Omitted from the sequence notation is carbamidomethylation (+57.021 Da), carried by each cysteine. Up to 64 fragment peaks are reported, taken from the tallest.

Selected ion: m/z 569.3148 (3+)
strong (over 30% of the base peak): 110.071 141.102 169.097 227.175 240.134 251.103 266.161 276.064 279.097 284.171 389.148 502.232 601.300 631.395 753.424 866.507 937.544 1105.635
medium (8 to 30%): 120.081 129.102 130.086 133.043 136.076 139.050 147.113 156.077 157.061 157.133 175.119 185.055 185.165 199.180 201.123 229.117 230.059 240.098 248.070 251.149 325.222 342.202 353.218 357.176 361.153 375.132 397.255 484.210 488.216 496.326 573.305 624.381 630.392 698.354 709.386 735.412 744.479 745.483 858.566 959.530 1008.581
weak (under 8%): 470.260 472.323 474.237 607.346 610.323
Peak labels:
110.07	H immonium
129.10	y1-H2O
130.09	y1-NH3
133.04	a1
141.10	int PA-CO
147.11	y1
169.10	int PA
199.18	int IL-CO
201.12	int DI-CO
227.18	int IL
229.12	int DI
240.13	int PAA
248.07	a2
251.15	int IH
266.16	y2-H2O
276.06	b2
284.17	y2
342.20	int DIL
353.22	int PAAI
357.18	int EQV
361.15	a3
389.15	b3
397.26	y3
470.26	int IEQV
474.24	a4
496.33	y4
502.23	b4
573.31	a5
601.30	b5
610.32	int PAAIEQ
624.38	y5
698.35	b6
735.41	y6-H2O
753.42	y6
866.51	y7
937.54	y8
1008.58	y9
1105.64	y10
Call: CDILVPAAIEQVIHK 0.99
Theoretical neutral mass: 1704.9233 Da
Mass error: -0.4 ppm
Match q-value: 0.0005
Precursor neutral mass: 1704.923 Da

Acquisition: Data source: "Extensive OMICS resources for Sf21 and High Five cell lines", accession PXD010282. Species in the dataset: Spodoptera frugiperda and Trichoplusia ni. Sample details: strain: Sf21; material: cells; extract: tryptic peptides, high pH reversed-phase prefractionated; method: MaxQuant Andromeda peak list, HCD FTMS. Proteolysis was carried out with trypsin. Note that fragments of known charge are reported as if singly charged.